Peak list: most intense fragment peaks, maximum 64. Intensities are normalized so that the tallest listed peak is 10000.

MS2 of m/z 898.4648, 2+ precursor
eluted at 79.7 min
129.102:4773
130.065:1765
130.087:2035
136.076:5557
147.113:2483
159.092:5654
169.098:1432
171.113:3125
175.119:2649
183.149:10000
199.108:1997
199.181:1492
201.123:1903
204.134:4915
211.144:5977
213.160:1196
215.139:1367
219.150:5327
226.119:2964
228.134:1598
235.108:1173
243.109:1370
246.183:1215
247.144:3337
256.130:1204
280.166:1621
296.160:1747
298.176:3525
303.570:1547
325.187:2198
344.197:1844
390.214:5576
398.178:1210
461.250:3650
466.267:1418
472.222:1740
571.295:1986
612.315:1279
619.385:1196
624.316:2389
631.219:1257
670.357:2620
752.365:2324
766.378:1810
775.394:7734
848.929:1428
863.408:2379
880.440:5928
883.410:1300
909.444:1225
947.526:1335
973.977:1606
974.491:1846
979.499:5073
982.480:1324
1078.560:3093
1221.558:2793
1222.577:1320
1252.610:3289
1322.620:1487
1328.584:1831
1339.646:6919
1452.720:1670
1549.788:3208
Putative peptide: VFPLSC[Propionamide]VVQQYAWGK
Estimated confidence: confident
Chemical formula: C85H126N20O21S
Explained intensity: 70%
Bond coverage: 14 of 14
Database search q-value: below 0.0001
Protein match: Mannose-6-phosphate isomerase (MPI, Q3SZI0)
Taxon: Bos taurus
Order taken from the database: none
Peaks accounted for: internal PL-CO 183.149 | y13++ 775.394 | y11 1339.646 | internal PL 211.144 | y7 880.440 | W immonium 159.092 | y3 390.214 | Y immonium 136.076 | a2 219.150 | y8 979.499 | y2 204.134 | y1-H2O 129.102 | y4 461.250 | internal PLS 298.176 | b2 247.144 | y10 1252.610 | y13 1549.788 | y9 1078.560 | internal PLSC[Propionamide]VV 670.357 | y1 147.113 | y5 624.316 | y7-NH3 863.408 | y6 752.365 | y1-NH3 130.087 | internal LS 201.123 | b3 344.197 | internal PLSC[Propionamide] 472.222 | y12 1452.720 | internal PLS-H2O 280.166 | internal VQ 228.134 | y11-NH3 1322.620 | y14++ 848.929 | internal YA 235.108

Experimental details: Organism(s): Bos taurus. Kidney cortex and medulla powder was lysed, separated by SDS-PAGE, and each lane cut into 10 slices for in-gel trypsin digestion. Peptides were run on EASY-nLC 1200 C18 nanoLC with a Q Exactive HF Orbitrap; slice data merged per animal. Sample details: strain: German Holstein; material: kidney cortex and medulla; medium: total mixed ration, 15% crude protein. Enzymatic digestion was performed using trypsin. Instrument = Q Exactive HF.